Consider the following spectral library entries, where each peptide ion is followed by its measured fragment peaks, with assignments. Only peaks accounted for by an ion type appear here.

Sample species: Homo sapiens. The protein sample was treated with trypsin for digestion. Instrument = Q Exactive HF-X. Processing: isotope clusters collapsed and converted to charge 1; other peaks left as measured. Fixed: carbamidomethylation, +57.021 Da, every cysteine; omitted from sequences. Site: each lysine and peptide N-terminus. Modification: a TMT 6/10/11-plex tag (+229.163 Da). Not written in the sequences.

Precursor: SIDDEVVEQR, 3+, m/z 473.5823
- 102.055 = 4 = imm(E)
- 112.087 = 10 = imm(R-NH3)
- 157.109 = 3 = y1-H2O
- 158.093 = 25 = y1-NH3
- 175.120 = 100 = y1
- 230.171 = 37 = cleaved tag
- 289.208 = 6 = a1
- 303.178 = 5 = y2
- 317.203 = 22 = b1
- 432.222 = 4 = y3
- 545.315 = 3 = b3
- 660.342 = 10 = b4
- 789.386 = 3 = b5
Confidence: 0.99

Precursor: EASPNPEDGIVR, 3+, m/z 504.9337
- 102.055 = 5 = imm(E)
- 112.087 = 4 = imm(R-NH3)
- 158.093 = 9 = y1-NH3
- 175.119 = 41 = y1
- 230.171 = 95 = cleaved tag
- 257.161 = 11 = y2-NH3
- 274.188 = 5 = y2
- 286.141 = 5 = internal DGI
- 331.219 = 8 = a1
- 342.130 = 5 = internal PED
- 359.214 = 26 = b1
- 399.152 = 5 = internal PEDG
- 402.256 = 9 = a2
- 430.251 = 41 = b2
- 444.294 = 49 = y4
- 489.288 = 23 = a3
- 499.273 = 29 = b3-H2O
- 517.283 = 100 = b3
- 559.321 = 30 = y5
- 670.354 = 14 = y6-H2O
- 688.364 = 23 = y6
- 700.385 = 10 = a5
- 728.379 = 22 = b5
- 767.406 = 6 = y7-H2O
- 785.417 = 49 = y7
Confidence: 0.99

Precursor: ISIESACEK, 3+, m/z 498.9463
- 102.055 = 26 = imm(E)
- 133.043 = 39 = imm(C(cam))
- 159.077 = 3 = internal SA
- 230.171 = 95 = cleaved tag
- 262.086 = 7 = internal CE-CO
- 290.081 = 4 = internal CE
- 315.260 = 20 = a1
- 343.255 = 40 = b1
- 376.277 = 100 = y1
- 402.292 = 5 = a2
- 412.279 = 17 = b2-H2O
- 430.288 = 77 = b2
- 487.309 = 18 = y2-H2O
- 505.320 = 75 = y2
- 515.377 = 19 = a3
- 525.361 = 13 = b3-H2O
- 543.372 = 52 = b3
- 644.420 = 12 = a4
- 647.340 = 10 = y3-H2O
- 665.350 = 59 = y3
- 672.415 = 62 = b4
- 731.452 = 8 = a5
- 736.387 = 5 = y4
- 741.436 = 21 = b5-H2O
- 759.447 = 15 = b5
Confidence: 0.99

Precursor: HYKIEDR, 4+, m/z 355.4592
- 110.072 = 26 = imm(H)
- 112.087 = 5 = imm(R-NH3)
- 136.076 = 76 = imm(Y)
- 158.093 = 9 = y1-NH3
- 175.119 = 38 = y1
- 184.119 = 12 = b1^2
- 230.171 = 100 = cleaved tag
- 273.120 = 4 = y2-NH3
- 290.147 = 15 = y2
- 339.235 = 14 = a1
- 367.230 = 47 = b1
- 401.180 = 4 = y3-H2O
- 419.190 = 16 = y3
- 502.300 = 2 = a2
- 530.294 = 1 = b2
- 532.274 = 11 = y4
- 715.419 = 1 = internal KIED
- 859.557 = 6 = a3
- 887.553 = 9 = b3
- 889.532 = 12 = y5
- 1052.597 = 5 = y6
Confidence: 0.99